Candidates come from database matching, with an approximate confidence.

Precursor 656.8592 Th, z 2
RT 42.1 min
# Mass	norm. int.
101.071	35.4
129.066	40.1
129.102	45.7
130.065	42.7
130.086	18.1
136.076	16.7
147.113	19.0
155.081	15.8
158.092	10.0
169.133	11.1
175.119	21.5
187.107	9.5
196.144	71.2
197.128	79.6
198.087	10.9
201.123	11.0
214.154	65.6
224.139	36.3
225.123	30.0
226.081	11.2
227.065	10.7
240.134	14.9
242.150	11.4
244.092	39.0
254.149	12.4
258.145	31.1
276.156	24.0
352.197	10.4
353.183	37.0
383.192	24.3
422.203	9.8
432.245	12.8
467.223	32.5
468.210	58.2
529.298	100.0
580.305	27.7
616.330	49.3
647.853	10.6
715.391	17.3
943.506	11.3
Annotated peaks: 101.071 [a1+], 129.102 [y1-H2O+], 130.086 [y1-NH3+], 147.113 [y1+], 155.081 [int PG], 187.107 [int VS], 214.154 [a2+], 224.139 [b2-H2O+], 225.123 [b2-NH3+], 242.150 [b2+], 244.092 [int QD], 254.149 [int PGV], 258.145 [y2-H2O+], 276.156 [y2+], 352.197 [b3-H2O+], 353.183 [b3-NH3+], 383.192 [int PGVE], 432.245 [y4+], 467.223 [b4-H2O+], 468.210 [b4-NH3+], 529.298 [y5+], 580.305 [b5-H2O+], 616.330 [y6+], 647.853 [precursor-H2O++], 715.391 [y7+], 943.506 [y9+]
Match: QIQDIVSPGVEK (almost certain, 99%)
PTMs: none
Molecular formula: C57H97N15O20
Theoretical neutral mass: 1311.7034 Da
Error: +0.3 ppm
Backbone bonds with an ion: 8 of 11
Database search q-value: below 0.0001
Protein's organism: Priestia megaterium
Neutral mass: 1311.704 Da

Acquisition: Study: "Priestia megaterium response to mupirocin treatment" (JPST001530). organism=Priestia megaterium NBRC 15308 = ATCC 14581. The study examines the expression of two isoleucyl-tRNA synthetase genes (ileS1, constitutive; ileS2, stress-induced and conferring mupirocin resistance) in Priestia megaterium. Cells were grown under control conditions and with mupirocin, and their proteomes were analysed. Conditions of this sample: strain: NBRC 15308 (ATCC 14581). The proteins had been digested by trypsin. Measurements were performed with Q Exactive as the instrument.